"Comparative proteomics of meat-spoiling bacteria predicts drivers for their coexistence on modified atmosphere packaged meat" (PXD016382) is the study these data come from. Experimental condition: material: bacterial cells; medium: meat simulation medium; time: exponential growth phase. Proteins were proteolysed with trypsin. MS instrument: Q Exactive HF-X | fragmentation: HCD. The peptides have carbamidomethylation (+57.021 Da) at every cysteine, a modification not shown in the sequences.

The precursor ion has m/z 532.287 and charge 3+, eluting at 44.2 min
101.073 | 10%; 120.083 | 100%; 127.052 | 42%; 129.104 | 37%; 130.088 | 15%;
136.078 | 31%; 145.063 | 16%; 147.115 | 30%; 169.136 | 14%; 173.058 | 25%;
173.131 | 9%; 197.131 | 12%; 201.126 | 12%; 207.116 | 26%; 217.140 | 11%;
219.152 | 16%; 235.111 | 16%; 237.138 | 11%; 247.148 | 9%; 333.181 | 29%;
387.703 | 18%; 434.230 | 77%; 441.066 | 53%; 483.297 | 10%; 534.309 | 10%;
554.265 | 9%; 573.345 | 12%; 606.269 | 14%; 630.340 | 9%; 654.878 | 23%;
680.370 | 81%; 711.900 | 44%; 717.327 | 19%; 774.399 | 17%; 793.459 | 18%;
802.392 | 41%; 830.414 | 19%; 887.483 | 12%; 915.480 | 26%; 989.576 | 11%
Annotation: 120.083 immonium F; 129.104 y1-H2O; 130.088 y1-NH3; 136.078 immonium Y; 145.063 a2; 147.115 y1; 169.136 internal-PV-CO; 173.058 b2; 173.131 internal-VT-CO; 197.131 internal-PV; 201.126 internal-VT; 219.152 internal-FV-CO; 247.148 internal-FV; 333.181 y3; 434.230 y4; 573.345 y10^2; 606.269 b5; 654.878 y11^2; 680.370 y6; 711.900 y12^2; 774.399 a7; 793.459 y7; 802.392 b7; 887.483 a8; 915.480 b8; 989.576 y9
Proposed sequence: GDNYRPVIFVTGEK
Match probability: 99%
Also possible: none found
Formula: C72H111N19O22
Calculated monoisotopic mass: 1593.8151 Da
Bonds covered: 9 of 13
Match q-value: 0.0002
Protein: Peptide methionine sulfoxide reductase MsrA (msrA, A0AAW9KA66)
Residues: 91-104
Observed mass: 1593.839 Da
Order taken from the database: G1-D2, P6-V7, F9-V10, G12-E13